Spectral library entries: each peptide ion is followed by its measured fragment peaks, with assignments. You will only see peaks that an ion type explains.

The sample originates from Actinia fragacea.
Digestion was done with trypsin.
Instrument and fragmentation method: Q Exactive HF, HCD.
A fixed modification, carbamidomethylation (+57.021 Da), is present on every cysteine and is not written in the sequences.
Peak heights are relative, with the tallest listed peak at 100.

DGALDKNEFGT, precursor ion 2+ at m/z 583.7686
(102.05 35) (y1-H2O)
(120.07 34) (y1)
(120.08 100) (Imm-F)
(145.06 11) (a2)
(157.13 9) (internal AL-CO)
(159.08 82) (y2-H2O)
(173.05 56) (b2)
(177.09 26) (y2)
(185.13 7) (internal AL)
(201.12 8) (internal LD-CO)
(216.10 18) (a3)
(229.12 10) (internal LD)
(244.09 60) (b3)
(244.13 10) (internal DK)
(306.14 17) (y3-H2O)
(329.18 13) (a4)
(357.18 13) (b4)
(391.16 11) (internal NEF)
(472.20 9) (b5)
(487.21 9) (b9-NH3^2)
(600.29 12) (b6)
(714.34 10) (b7)
(810.36 22) (y7)
(843.38 31) (b8)
Probability: 99%

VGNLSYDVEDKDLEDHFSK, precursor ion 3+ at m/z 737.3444
(110.07 24) (Imm-H)
(129.10 43) (a2)
(136.08 27) (Imm-Y)
(147.11 19) (y1)
(157.10 41) (b2)
(234.14 21) (y2)
(271.14 94) (b3)
(285.15 14) (internal GNL)
(366.13 31) (internal SYD)
(381.21 27) (y3)
(518.27 41) (y4)
(633.30 17) (y5)
(731.34 16) (y12^2)
(762.34 16) (y6)
(788.86 29) (y13^2)
(870.39 34) (y14^2)
(875.42 23) (y7)
(904.90 15) (y15-H2O^2)
(913.90 100) (y15^2)
(990.44 28) (y8)
(1047.47 21) (y18-NH3^2)
(1055.97 42) (y18^2)
(1118.54 18) (y9)
(1233.57 18) (y10)
(1362.61 29) (y11)
Probability: 99%